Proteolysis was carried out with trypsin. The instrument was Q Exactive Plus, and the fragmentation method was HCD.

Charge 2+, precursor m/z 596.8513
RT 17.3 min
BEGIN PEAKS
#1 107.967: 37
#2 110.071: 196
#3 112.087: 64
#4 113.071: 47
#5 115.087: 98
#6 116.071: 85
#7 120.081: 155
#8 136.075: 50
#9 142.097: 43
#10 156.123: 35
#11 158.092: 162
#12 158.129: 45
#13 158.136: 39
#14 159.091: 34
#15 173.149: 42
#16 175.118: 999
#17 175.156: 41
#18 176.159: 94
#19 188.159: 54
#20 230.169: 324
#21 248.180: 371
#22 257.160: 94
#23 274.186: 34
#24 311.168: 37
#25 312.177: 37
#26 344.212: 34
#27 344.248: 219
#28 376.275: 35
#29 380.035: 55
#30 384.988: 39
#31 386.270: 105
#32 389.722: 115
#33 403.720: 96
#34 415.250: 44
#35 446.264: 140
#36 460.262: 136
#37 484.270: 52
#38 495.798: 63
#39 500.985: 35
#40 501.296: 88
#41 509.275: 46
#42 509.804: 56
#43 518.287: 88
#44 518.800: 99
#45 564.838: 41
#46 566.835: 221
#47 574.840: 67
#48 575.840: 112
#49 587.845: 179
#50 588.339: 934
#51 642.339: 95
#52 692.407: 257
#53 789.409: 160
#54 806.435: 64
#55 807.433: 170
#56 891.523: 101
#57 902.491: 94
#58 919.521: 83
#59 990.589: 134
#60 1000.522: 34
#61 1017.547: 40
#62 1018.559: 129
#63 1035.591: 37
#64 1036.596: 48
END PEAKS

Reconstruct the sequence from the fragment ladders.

Neutral precursor mass: 1191.688 Da, from m/z 596.8513 at charge 2+.

y ions, from the C-terminus, starting at water plus a proton (19.018):
y1 175.118: +156.100 = R
y2 274.186: +99.068 = V
y? 692.407: +418.221 = a stretch that the mass alone does not identify
y? 807.433: +115.026 = D
Gap between the last y ion and the whole peptide (MH+): 385.26 = R with the terminal +229.16

Stepping through the b ions from the N-terminus, beginning from a proton (1.007):
b1 386.270: +385.263 = R with the terminal +229.16
b2 501.296: +115.026 = D
b? 806.435: +305.139 = a stretch that the mass alone does not identify
b? 919.521: +113.086 = L/I
Subtracting water and the last b ion from MH+: 255.16 = a gap that fits R + V (order open)

Together the steps give (tmt)-RD<gap 305.139>LVR, with each open stretch written as its mass. Mass does not tell L from I, so L stands for either.

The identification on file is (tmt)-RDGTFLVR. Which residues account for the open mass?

GTF weighs 305.138, for the gap of 305.139.
Its calculated mass is 1191.693 Da, and the precursor gives 1191.688.

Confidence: strong, 95%
Annotated peaks: 175.118 [y1+], 274.186 [y2+], 692.407 [y6+], 807.433 [y7+], 386.270 [b1+], 501.296 [b2+], 806.435 [b5+], 403.720 [b5++], 919.521 [b6+], 460.262 [b6++], 158.092 [y1-NH3+], 257.160 [y2-NH3+], 484.270 [b2-NH3+], 642.339 [b4-NH3+], 789.409 [b5-NH3+], 902.491 [b6-NH3+], 891.523 [a6+], 587.845 [parent-H2O++], 588.339 [parent-NH3++], 112.087 [immonium R-NH3], 120.081 [immonium F], 230.169 [cleaved tag]